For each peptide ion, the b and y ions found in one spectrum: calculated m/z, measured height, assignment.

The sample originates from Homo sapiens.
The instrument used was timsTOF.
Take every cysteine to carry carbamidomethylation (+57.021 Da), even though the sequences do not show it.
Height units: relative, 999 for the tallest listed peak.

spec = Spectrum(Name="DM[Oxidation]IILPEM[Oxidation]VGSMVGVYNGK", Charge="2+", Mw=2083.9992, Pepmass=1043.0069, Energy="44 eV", peaks={
    376.154: (686, "b3"),
    481.241: (820, "y4"),
    489.238: (999, "b4"),
    602.322: (343, "b5"),
    637.330: (626, "y6"),
    699.375: (425, "b6"),
    1011.493: (902, "y10"),
    1596.776: (336, "y15")
})

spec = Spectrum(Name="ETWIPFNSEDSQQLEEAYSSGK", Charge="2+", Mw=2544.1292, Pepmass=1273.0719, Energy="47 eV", peaks={
    378.198: (496, "y4"),
    417.177: (999, "b3"),
    530.261: (851, "b4"),
    541.262: (237, "y5"),
    741.341: (377, "y7"),
    870.384: (540, "y8"),
    888.425: (370, "b7"),
    1104.500: (274, "b9"),
    1111.527: (289, "y10"),
    1326.617: (244, "y12"),
    1441.644: (252, "y13")
})

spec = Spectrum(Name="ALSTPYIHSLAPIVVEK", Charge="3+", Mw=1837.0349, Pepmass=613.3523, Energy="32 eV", peaks={
    272.160: (171, "b3"),
    276.155: (155, "y2"),
    375.224: (303, "y3"),
    378.237: (287, "y7^2"),
    474.292: (239, "y4"),
    546.824: (113, "y10^2"),
    603.366: (303, "y11^2"),
    626.340: (126, "b12^2"),
    633.324: (116, "b6"),
    684.429: (174, "y6"),
    684.898: (235, "y12^2"),
    733.424: (322, "y13^2"),
    746.408: (200, "b7"),
    755.466: (277, "y7"),
    783.948: (383, "y14^2"),
    827.464: (999, "y15^2"),
    868.550: (148, "y8"),
    955.582: (532, "y9"),
    970.499: (261, "b9"),
    1092.641: (119, "y10")
})

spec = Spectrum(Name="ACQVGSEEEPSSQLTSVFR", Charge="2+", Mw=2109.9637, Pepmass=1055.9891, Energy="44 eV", peaks={
    322.187: (601, "y2"),
    360.134: (626, "b3"),
    421.256: (212, "y3"),
    459.202: (737, "b4"),
    508.288: (940, "y4"),
    603.255: (559, "b6"),
    609.336: (999, "y5"),
    732.298: (618, "b7"),
    850.478: (618, "y7"),
    861.341: (356, "b8"),
    937.510: (525, "y8"),
    990.383: (390, "b9"),
    1121.595: (550, "y10"),
    1250.638: (398, "y11"),
    1379.680: (559, "y12"),
    1389.559: (313, "b13"),
    1603.690: (229, "b15"),
    1652.776: (567, "y15")
})

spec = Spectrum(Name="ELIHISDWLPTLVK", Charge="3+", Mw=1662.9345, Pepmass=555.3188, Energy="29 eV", peaks={
    246.181: (62, "y2"),
    359.265: (120, "y3"),
    460.313: (205, "y4"),
    493.277: (194, "b4"),
    557.366: (999, "y5"),
    606.361: (338, "b5"),
    670.450: (136, "y6"),
    693.393: (249, "b6"),
    808.420: (73, "b7"),
    856.529: (122, "y7"),
    994.499: (265, "b8"),
    1058.588: (200, "y9"),
    1107.583: (129, "b9"),
    1171.672: (91, "y10")
})

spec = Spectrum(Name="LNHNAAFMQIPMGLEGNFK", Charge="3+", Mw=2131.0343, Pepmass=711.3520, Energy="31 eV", peaks={
    294.181: (259, "y2"),
    365.193: (219, "b3"),
    384.693: (432, "b7^2"),
    448.221: (262, "y8^2"),
    450.213: (392, "b8^2"),
    465.246: (367, "y4"),
    479.236: (364, "b4"),
    496.747: (666, "y9^2"),
    514.243: (586, "b9^2"),
    553.289: (321, "y10^2"),
    570.785: (734, "b10^2"),
    594.288: (234, "y5"),
    617.318: (191, "y11^2"),
    619.311: (469, "b11^2"),
    621.310: (293, "b6"),
    707.372: (148, "y6"),
    713.342: (253, "b13^2"),
    764.394: (314, "y7"),
    768.379: (700, "b7"),
    895.434: (280, "y8"),
    899.419: (160, "b8"),
    952.961: (179, "y17^2"),
    992.487: (999, "y9"),
    993.472: (111, "b18^2"),
    1027.478: (253, "b9"),
    1105.571: (204, "y10"),
    1140.562: (330, "b10"),
    1233.630: (102, "y11"),
    1368.655: (176, "b12")
})

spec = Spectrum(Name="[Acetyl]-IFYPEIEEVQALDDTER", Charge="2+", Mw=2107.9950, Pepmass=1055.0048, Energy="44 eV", peaks={
    303.170: (418, "b2"),
    304.162: (640, "y2"),
    466.234: (704, "b3"),
    563.286: (109, "b4"),
    635.263: (345, "y5"),
    692.329: (481, "b5"),
    748.347: (967, "y6"),
    805.413: (377, "b6"),
    819.384: (295, "y7"),
    934.456: (195, "b7"),
    947.443: (999, "y8"),
    1046.511: (250, "y9"),
    1063.498: (295, "b8"),
    1162.567: (509, "b9"),
    1175.554: (254, "y10"),
    1290.625: (232, "b10"),
    1304.596: (245, "y11"),
    1361.662: (159, "b11"),
    1417.681: (336, "y12"),
    1474.746: (173, "b12"),
    1643.776: (150, "y14")
})

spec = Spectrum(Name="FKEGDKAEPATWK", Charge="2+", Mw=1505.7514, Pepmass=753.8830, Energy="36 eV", peaks={
    333.192: (487, "y2"),
    405.213: (692, "b3"),
    577.262: (333, "b5"),
    602.330: (794, "y5"),
    705.357: (743, "b6"),
    731.372: (999, "y6"),
    802.409: (316, "y7"),
    905.436: (555, "b8"),
    930.504: (359, "y8"),
    1102.553: (333, "y10"),
    1174.574: (615, "b11"),
    1231.595: (324, "y11")
})